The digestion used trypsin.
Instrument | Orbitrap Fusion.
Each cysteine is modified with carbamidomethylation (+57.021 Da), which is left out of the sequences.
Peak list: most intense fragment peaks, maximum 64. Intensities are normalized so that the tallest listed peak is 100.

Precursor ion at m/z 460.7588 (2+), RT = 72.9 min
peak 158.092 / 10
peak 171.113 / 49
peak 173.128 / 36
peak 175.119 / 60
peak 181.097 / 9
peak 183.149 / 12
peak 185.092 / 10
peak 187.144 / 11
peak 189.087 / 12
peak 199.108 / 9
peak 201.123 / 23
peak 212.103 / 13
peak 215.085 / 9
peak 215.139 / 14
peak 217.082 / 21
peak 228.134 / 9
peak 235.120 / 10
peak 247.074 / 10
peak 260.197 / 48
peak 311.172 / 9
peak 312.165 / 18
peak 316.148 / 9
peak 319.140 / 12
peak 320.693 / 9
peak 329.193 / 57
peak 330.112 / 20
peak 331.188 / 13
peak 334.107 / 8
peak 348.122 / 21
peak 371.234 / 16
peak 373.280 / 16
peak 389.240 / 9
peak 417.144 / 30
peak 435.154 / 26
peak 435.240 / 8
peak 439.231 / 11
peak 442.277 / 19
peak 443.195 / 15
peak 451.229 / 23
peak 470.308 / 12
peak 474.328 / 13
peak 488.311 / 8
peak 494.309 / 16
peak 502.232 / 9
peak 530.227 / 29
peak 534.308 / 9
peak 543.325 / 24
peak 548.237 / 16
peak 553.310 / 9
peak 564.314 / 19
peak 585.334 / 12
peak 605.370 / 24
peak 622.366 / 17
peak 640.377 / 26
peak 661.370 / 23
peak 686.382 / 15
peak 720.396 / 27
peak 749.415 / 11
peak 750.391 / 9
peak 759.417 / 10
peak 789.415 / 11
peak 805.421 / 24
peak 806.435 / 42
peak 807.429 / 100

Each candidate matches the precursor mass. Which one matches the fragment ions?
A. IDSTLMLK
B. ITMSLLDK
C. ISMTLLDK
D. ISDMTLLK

ISDMTLLK, option D.

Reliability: 95%
Ion assignments: a2+ (173.128); b2+ (201.123); y2+ (260.197); b3+ (316.148); internal-DMT-H2O (330.112); internal-SDM (334.107); internal-DMT (348.122); y3+ (373.280); internal-SDMT (435.154); y4+ (474.328); b5-H2O+ (530.227); b5+ (548.237); y5+ (605.370); y6+ (720.396); y7-H2O+ (789.415); y7+ (807.429)
Looks chimeric with: IGNFVEIK/2 at m/z 460.27, with b2+ (171.113); y3+ (389.240); y4+ (488.311); y6+ (749.415); y7+ (806.435)